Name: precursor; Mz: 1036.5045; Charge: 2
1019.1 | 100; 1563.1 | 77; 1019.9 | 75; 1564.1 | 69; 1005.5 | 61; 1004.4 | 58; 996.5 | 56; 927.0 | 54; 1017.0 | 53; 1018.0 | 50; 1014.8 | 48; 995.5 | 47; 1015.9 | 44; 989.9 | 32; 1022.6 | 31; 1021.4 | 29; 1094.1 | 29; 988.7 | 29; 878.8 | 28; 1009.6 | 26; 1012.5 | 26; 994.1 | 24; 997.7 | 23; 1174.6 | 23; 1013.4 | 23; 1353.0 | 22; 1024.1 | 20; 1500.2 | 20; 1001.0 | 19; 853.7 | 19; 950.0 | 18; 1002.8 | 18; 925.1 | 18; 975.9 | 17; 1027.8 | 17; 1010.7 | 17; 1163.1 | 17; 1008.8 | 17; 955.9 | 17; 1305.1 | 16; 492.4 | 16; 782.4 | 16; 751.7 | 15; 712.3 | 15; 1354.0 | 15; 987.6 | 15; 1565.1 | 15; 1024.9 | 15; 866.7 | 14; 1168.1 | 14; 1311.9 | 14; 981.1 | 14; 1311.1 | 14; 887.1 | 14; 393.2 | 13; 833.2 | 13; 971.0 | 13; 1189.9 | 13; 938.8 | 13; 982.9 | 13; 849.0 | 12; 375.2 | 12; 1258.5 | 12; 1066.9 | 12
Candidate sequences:
1. EHGSVPLGQTTVDM[Oxidation]AIGGMR 0.70
2. EHGSVPLGQTTVDMAIGGM[Oxidation]R 0.20
Precursor neutral mass: 2070.994 Da
What each peak is under the best match: b4-18 393.2, b5-18 492.4, precursor-18^2 1027.8, y15 1563.1, y15 iso1 1564.1

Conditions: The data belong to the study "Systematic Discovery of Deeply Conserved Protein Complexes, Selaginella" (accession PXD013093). The biological material was derived from Selaginella moellendorffii. Sample conditions: run type: fraction series; material: green tissue; extract: native protein extract, size exclusion chromatography; fraction: SEC fraction 20. Proteins were digested with trypsin. Instrument of acquisition: Orbitrap Fusion Lumos. Fragment masses are of low resolution, good to about 0.5 m/z.